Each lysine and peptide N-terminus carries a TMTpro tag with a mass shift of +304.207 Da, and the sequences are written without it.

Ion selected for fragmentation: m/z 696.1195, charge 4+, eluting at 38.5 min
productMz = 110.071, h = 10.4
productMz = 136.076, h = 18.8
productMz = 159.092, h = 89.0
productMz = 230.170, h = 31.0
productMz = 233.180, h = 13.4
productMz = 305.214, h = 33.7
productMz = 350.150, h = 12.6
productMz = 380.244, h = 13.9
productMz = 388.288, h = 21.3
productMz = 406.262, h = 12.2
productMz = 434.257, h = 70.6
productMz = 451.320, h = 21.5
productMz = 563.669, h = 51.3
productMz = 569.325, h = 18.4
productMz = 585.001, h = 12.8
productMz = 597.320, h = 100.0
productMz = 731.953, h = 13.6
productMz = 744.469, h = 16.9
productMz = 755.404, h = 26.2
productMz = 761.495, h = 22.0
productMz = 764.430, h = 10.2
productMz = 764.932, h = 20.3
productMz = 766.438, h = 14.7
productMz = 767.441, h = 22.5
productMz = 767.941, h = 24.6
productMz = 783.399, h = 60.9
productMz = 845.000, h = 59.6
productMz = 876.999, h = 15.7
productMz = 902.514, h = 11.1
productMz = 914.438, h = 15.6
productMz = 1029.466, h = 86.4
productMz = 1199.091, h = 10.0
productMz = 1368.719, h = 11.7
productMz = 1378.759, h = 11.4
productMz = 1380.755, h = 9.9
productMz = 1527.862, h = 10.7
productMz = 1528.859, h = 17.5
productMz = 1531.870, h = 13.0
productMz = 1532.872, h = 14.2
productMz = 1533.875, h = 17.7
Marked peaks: 136.076 immonium Y | 159.092 immonium W | 305.214 whole tag | 350.150 int YW | 406.262 a1 | 434.257 b1 | 451.320 y1 | 569.325 a2 | 585.001 y10+++ | 597.320 b2 | 744.469 y4-NH3 | 755.404 a3 | 761.495 y4 | 783.399 b3 | 845.000 y10-CH4SO++ | 876.999 y10++ | 914.438 b4 | 1029.466 b5
Peptide matches: {"EYWMDPEGEM(ox)KPGRK": "99%"}
Chemical formula: C105[13C]21H196N24[15N]6O35S2
Theoretical neutral mass: 2780.4447 Da
Bonds covered: 7 of 14
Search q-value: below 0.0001
Protein's organism: Homo sapiens
Stretches of unproven order: P6-K11, P12-R14

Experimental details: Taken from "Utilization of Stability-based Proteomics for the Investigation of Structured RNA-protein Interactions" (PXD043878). The origin of the sample is Homo sapiens. Sample details: strain: LNCaP; material: nuclear lysate. Proteolytic enzyme: trypsin. For these measurements the instrument was Orbitrap Exploris 480 and fragmentation was done by HCD.